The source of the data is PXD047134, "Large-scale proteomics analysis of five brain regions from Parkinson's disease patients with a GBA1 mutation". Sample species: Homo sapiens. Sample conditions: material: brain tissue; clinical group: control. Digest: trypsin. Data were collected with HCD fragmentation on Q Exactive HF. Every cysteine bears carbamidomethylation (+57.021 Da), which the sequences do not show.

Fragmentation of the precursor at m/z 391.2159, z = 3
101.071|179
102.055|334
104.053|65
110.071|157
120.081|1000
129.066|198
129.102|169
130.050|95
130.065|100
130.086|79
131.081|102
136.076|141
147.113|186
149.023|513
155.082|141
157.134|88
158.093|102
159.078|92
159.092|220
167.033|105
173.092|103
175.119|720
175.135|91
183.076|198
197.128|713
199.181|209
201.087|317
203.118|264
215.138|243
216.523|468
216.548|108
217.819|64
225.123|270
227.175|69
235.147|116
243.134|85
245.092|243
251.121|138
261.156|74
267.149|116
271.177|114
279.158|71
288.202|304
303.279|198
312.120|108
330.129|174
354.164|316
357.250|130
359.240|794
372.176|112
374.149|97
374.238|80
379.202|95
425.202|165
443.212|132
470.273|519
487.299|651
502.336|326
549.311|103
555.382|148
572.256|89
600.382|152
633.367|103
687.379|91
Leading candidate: EIEAEIQALR
P(correct): 99%
Runners-up: none
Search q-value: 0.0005
Protein: Neurofilament medium polypeptide (NEFM, P07197)
Organism: Homo sapiens
Order not shown by the fragments: E1-I2
Assigned peaks: imm. Q 101.071, a1 102.055, y1-NH3 158.093, y1 175.119, a2 215.138, b2-H2O 225.123, b2 243.134, y2-NH3 271.177, y2 288.202, int EAE-H2O 312.120, int EAE 330.129, b3-H2O 354.164, y3 359.240, b3 372.176, b4-H2O 425.202, b4 443.212, y4-NH3 470.273, y4 487.299, b5 572.256, y5 600.382